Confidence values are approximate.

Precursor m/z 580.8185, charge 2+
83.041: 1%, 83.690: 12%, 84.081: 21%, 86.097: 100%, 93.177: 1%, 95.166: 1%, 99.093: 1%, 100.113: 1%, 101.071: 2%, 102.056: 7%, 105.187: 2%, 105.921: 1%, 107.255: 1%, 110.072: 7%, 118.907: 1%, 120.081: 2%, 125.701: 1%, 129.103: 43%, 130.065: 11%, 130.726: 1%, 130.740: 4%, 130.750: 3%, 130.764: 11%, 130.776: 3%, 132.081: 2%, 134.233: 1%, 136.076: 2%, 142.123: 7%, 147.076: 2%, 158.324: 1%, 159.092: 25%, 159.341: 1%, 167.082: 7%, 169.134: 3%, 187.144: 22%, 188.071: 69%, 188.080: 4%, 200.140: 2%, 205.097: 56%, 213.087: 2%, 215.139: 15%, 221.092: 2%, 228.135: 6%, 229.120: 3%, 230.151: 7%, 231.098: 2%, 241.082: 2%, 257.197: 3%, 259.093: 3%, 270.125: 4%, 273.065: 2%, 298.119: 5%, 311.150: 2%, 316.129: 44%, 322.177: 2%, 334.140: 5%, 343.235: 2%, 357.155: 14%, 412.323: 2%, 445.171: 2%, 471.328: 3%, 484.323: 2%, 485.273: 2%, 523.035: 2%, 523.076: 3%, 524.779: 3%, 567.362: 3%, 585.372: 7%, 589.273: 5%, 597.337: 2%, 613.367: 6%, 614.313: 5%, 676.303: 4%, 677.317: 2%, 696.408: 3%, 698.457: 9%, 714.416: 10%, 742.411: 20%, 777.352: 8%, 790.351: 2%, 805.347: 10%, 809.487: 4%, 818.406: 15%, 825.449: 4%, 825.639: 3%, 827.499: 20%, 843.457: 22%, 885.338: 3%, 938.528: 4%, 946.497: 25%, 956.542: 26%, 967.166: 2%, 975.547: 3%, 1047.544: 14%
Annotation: 205.097 y1 +W | 334.140 y2 +E | 818.406 y6 | 946.497 y7 +K | 1047.544 y8 +T | 215.139 b2 +IT | 343.235 b3 +K | 471.328 b4 +K | 585.372 b5 +N | 698.457 b6 +I | 827.499 b7 +E | 956.542 b8 +E | 316.129 y2-H2O | 445.171 y3-H2O | 567.362 b5-H2O | 809.487 b7-H2O | 938.528 b8-H2O | 187.144 a2 | 200.140 NI-CO internal | 228.135 NI internal | 230.151 TK internal | 231.098 EE-CO internal | 241.082 EE-H2O internal | 257.197 KK internal | 259.093 EE internal | 484.323 KKNI internal | 485.273 KNIE internal | 84.081 immonium K-NH3 | 86.097 immonium L/I | 102.056 immonium E | 159.092 immonium W
Putative peptide: ITKKNIEEW (0.99)
Modified residues: none
Precursor mass error: -1.1 ppm
Share of listed intensity explained: 55%
Backbone bonds with an ion: 8 of 8
Organism: Homo sapiens
Measured neutral mass: 1159.622 Da
Order taken from the database: none

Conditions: Organism of origin: Homo sapiens. Experimental condition: material: leukemic blasts; clinical group: acute myeloid leukemia; extract: MHC class I peptides. Protease digestion: not performed. The mass spectrometer used for acquisition was Q Exactive HF.